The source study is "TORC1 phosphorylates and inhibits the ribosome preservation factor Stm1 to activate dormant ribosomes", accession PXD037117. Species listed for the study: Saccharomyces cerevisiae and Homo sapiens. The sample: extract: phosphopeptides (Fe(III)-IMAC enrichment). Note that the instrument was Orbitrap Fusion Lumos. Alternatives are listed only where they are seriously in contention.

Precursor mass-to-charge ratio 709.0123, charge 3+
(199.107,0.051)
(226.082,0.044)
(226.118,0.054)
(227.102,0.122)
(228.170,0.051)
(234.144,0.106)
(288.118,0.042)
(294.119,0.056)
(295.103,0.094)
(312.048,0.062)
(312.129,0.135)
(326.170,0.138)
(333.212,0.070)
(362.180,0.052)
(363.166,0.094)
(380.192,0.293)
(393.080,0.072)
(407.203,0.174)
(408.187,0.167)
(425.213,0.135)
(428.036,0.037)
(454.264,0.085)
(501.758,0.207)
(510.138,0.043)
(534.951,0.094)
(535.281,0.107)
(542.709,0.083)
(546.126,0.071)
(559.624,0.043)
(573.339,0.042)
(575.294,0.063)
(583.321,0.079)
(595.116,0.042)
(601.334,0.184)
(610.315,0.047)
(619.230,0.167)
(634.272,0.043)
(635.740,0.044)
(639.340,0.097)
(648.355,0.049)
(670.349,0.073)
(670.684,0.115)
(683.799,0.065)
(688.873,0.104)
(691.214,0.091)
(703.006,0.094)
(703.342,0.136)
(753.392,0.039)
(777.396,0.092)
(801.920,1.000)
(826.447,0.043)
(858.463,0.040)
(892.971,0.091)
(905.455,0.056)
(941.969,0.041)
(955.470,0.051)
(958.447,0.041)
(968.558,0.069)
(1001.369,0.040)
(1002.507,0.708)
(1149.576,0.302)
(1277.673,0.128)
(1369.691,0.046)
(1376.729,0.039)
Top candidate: QNS[Phospho]IPEVKFPQELSDVSK
Confidence in the match: almost certain
Formula: C90H146N23O34P | Calculated monoisotopic mass: 2124.0140 Da | Bond coverage: 13 of 17 | Neutral mass: 2124.015 Da | Stretches of unproven order: Q1-N2, L13-D15, S17-K18
Fragment matches: y14^2+ at 801.92 | y9 at 1002.51 | y10 at 1149.58 | y9^2+ at 501.76 | internal PEVKF at 601.33 | internal PEV at 326.17 | parent-17^3+ at 703.34 | b4-98 at 425.21 | b3-98 at 312.13 | y11 at 1277.67 | internal PE at 227.10 | y2 at 234.14 | y12^2+ at 688.87 | y11^2+ at 639.34 | parent-18^3+ at 703.01 | y7 at 777.40 | y16-98^2+ at 892.97 | internal PEVK at 454.26 | b3-17 at 393.08 | y3 at 333.21 | y10^2+ at 575.29 | y8 at 905.46 | internal PQ at 226.12 | internal PE-28 at 199.11 | internal VK at 228.17 | y6 at 648.36 | b2-17 at 226.08 | y16^2+ at 941.97 | y15^2+ at 858.46 | y13^2+ at 753.39 | y12 at 1376.73